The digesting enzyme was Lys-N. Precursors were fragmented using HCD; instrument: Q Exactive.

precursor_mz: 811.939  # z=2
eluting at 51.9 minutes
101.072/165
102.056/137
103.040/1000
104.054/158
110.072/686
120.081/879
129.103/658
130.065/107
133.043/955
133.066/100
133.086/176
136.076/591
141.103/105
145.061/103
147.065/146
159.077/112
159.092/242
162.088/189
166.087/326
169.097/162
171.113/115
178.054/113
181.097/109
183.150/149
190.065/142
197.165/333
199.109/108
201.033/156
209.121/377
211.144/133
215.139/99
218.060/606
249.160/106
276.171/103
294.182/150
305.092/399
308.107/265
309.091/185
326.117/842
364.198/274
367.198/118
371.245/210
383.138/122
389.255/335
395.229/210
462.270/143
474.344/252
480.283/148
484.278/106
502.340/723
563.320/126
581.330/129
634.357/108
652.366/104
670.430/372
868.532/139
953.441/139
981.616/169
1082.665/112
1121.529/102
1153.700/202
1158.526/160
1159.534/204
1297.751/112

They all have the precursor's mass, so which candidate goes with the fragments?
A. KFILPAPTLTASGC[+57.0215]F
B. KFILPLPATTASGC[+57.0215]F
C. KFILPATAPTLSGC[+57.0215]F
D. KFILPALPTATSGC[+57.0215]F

(A)
In terms of matched b and y ions, the counts are 14 for A, 11 for B, 11 for C and 12 for D.

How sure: 0.99
Peak identities: 120.08 [imm(F)] | 133.04 [imm(C(cam))] | 166.09 [y1] | 276.17 [b2] | 305.09 [internal SGC[+57.0215]] | 308.11 [y2-H2O] | 326.12 [y2] | 367.20 [internal PAPT] | 371.25 [b3-H2O] | 383.14 [y3] | 389.26 [b3] | 474.34 [a4] | 480.28 [internal PAPTL] | 484.28 [internal PTLTA] | 502.34 [b4] | 581.33 [internal PAPTLT] | 670.43 [b6] | 868.53 [b8] | 953.44 [y9] | 981.62 [b9] | 1082.67 [b10] | 1121.53 [y11] | 1153.70 [b11] | 1297.75 [b13]